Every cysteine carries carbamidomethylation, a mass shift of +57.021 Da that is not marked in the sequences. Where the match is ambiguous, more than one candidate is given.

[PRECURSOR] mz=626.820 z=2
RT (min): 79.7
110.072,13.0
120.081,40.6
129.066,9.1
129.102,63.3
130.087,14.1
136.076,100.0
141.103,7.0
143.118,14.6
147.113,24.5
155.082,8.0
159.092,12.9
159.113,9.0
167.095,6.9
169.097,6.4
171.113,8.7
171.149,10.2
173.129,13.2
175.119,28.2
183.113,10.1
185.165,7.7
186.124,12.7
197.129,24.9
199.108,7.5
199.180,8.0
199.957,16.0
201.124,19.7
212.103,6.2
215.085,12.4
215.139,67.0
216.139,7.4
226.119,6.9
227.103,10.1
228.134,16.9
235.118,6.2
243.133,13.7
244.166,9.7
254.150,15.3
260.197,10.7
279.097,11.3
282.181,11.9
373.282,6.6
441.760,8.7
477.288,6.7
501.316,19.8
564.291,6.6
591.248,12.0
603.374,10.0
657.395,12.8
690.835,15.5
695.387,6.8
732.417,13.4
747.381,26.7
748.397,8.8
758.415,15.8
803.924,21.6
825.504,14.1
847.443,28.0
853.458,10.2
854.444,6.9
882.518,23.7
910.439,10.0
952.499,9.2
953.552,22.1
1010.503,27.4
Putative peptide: EIYDETELLK (confident)
Molecular formula: C56H89N11O21
Monoisotopic mass: 1251.6234 Da
Intensity explained: 36%
Backbone bonds with an ion: 7 of 9
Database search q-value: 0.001
Taxon: Tenebrio molitor
Order not fixed by the main ion series: E1-I2, T6-E7
Fragment ions:
  129.10 y1-H2O
  130.09 y1-NH3
  136.08 immonium Y
  147.11 y1
  215.14 a2
  243.13 b2
  260.20 y2
  373.28 y3
  603.37 y5
  732.42 y6
  847.44 y7
  1010.50 y8

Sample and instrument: This one is from Tenebrio molitor. The sample: material: ovary; time: 1 days post-eclosion. Protein cleavage by trypsin. Setup: Q Exactive HF, HCD.